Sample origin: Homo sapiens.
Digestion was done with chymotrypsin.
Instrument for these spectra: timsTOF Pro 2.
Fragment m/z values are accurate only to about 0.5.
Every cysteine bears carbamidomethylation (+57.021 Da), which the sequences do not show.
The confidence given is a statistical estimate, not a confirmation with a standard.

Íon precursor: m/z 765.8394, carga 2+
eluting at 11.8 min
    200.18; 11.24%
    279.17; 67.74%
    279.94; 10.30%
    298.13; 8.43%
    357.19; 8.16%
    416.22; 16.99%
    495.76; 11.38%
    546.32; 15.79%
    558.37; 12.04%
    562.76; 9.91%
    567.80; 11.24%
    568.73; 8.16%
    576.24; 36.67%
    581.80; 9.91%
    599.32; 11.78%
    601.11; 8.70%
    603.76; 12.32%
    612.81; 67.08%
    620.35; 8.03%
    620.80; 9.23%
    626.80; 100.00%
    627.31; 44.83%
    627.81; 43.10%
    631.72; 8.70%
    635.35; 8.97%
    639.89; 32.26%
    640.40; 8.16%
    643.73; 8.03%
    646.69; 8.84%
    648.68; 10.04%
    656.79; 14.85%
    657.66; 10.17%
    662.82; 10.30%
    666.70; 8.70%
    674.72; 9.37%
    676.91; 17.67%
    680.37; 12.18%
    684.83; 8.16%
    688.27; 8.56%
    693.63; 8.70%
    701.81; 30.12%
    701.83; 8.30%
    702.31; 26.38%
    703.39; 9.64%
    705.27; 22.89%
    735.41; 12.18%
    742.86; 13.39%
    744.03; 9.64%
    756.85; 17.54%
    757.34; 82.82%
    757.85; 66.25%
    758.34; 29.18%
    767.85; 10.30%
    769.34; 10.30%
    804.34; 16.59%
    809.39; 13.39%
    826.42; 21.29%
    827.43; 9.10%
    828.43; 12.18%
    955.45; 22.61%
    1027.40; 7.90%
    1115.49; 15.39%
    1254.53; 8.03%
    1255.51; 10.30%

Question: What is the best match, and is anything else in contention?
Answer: {"KPVCNQVECHPY": "99%"}

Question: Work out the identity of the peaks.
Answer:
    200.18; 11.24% ?
    279.17; 67.74% y2
    279.94; 10.30% ?
    298.13; 8.43% ?
    357.19; 8.16% ?
    416.22; 16.99% y3
    495.76; 11.38% ?
    546.32; 15.79% ?
    558.37; 12.04% ?
    562.76; 9.91% ?
    567.80; 11.24% ?
    568.73; 8.16% ?
    576.24; 36.67% y4
    581.80; 9.91% ?
    599.32; 11.78% b5
    601.11; 8.70% ?
    603.76; 12.32% y9++
    612.81; 67.08% ?
    620.35; 8.03% ?
    620.80; 9.23% ?
    626.80; 100.00% b10++
    627.31; 44.83% ?
    627.81; 43.10% ?
    631.72; 8.70% ?
    635.35; 8.97% ?
    639.89; 32.26% ?
    640.40; 8.16% ?
    643.73; 8.03% ?
    646.69; 8.84% ?
    648.68; 10.04% ?
    656.79; 14.85% ?
    657.66; 10.17% ?
    662.82; 10.30% ?
    666.70; 8.70% ?
    674.72; 9.37% ?
    676.91; 17.67% ?
    680.37; 12.18% ?
    684.83; 8.16% ?
    688.27; 8.56% ?
    693.63; 8.70% ?
    701.81; 30.12% y11++
    701.83; 8.30% ?
    702.31; 26.38% ?
    703.39; 9.64% ?
    705.27; 22.89% y5
    735.41; 12.18% ?
    742.86; 13.39% ?
    744.03; 9.64% ?
    756.85; 17.54% parent-H2O++
    757.34; 82.82% ?
    757.85; 66.25% ?
    758.34; 29.18% ?
    767.85; 10.30% ?
    769.34; 10.30% ?
    804.34; 16.59% y6
    809.39; 13.39% b7-NH3
    826.42; 21.29% b7
    827.43; 9.10% b7 13C
    828.43; 12.18% ?
    955.45; 22.61% b8
    1027.40; 7.90% ?
    1115.49; 15.39% b9
    1254.53; 8.03% ?
    1255.51; 10.30% ?

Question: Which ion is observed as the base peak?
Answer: The ion at m/z 626.80 is b10++, corresponding to the first 10 residues (KPVCNQVECH), charge 2+.

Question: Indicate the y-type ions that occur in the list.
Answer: y2, y3, y4, y5, y6, y9 and y11.